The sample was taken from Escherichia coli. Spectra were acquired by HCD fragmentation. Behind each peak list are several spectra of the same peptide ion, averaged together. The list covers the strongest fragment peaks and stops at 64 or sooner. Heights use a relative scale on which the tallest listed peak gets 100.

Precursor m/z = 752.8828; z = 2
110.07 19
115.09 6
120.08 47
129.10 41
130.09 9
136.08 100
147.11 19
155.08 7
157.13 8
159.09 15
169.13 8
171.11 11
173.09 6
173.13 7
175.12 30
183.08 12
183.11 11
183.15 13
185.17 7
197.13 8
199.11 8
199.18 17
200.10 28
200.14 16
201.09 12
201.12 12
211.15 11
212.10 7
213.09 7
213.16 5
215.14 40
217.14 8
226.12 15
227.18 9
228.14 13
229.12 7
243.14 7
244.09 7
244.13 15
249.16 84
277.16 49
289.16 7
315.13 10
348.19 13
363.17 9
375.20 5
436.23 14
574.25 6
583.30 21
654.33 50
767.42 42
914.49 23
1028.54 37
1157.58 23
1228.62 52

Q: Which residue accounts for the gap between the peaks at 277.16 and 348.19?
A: The separation is 71.03, consistent with alanine (A) at residue mass 71.04.

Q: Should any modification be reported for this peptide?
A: Modifications to report: none.

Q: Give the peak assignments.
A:
- 175.12: y1 +R
- 289.16: y2 +N
- 436.23: y3 +F
- 583.30: y4 +F
- 654.33: y5 +A
- 767.42: y6 +I
- 914.49: y7 +F
- 1028.54: y8 +N
- 1157.58: y9 +E
- 1228.62: y10 +A
- 277.16: b2 +YL
- 348.19: b3 +A
- 574.25: b5-NH3
- 249.16: a2
- 173.09: internal AE-CO
- 183.08: internal AE-H2O
- 201.09: internal AE
- 244.09: internal EN
- 315.13: internal AEN
- 375.20: internal NFI
- 120.08: immonium F
- 136.08: immonium Y

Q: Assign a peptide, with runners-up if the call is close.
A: YLAENFIAFFNR
Estimated probability: 99%

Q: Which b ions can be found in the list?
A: b2 and b3.